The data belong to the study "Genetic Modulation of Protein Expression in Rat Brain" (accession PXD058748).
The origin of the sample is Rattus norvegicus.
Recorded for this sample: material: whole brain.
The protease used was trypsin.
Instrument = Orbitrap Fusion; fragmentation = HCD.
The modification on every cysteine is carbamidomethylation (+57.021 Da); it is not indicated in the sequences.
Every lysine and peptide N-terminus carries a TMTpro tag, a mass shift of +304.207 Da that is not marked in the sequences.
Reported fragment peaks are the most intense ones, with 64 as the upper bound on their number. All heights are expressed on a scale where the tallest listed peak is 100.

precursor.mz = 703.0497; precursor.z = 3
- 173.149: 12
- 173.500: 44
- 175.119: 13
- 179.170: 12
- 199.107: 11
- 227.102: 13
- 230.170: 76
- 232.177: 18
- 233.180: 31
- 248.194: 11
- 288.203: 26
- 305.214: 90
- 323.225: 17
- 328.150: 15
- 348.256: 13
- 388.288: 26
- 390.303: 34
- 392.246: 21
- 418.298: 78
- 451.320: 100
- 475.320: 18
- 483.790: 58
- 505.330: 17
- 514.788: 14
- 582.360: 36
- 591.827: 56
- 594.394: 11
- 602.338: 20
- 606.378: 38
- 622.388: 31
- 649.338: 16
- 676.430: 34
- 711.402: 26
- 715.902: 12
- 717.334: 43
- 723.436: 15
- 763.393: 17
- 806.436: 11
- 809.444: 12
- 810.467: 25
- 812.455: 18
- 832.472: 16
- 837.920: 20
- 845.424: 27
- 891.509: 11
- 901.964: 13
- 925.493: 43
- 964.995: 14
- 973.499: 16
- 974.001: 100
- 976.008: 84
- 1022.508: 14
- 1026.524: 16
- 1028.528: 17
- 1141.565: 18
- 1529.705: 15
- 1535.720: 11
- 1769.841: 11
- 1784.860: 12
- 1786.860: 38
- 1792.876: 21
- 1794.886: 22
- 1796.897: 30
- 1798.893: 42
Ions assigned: 451.32 y1 +K, 582.36 y2 +M, 711.40 y3 +E, 483.79 y5++ +RV, 591.83 y7++ +TD, 845.42 y12++, 418.30 b1 +L, 475.32 b2 +G, 622.39 b3 +F, 723.44 b4 +T, 810.47 b5 +S, 925.49 b6 +D, 1141.57 b8 +TD, 649.34 b9++ +R, 763.39 b11++ +VE, 390.30 a1, 594.39 a3, 305.21 cleaved tag
Peptide matches:
1. LGFTSDTDRVEMK: very strong, 99%
Molecular formula: C79[13C]14H153N19[15N]4O29S; Error: -0.2 ppm; Explained intensity: 39%; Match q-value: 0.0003; Source protein: Ankyrin 1 (Ank1, A0A8I5ZJ94); Organism: Rattus norvegicus; Residues whose order the peaks leave open: T7-D8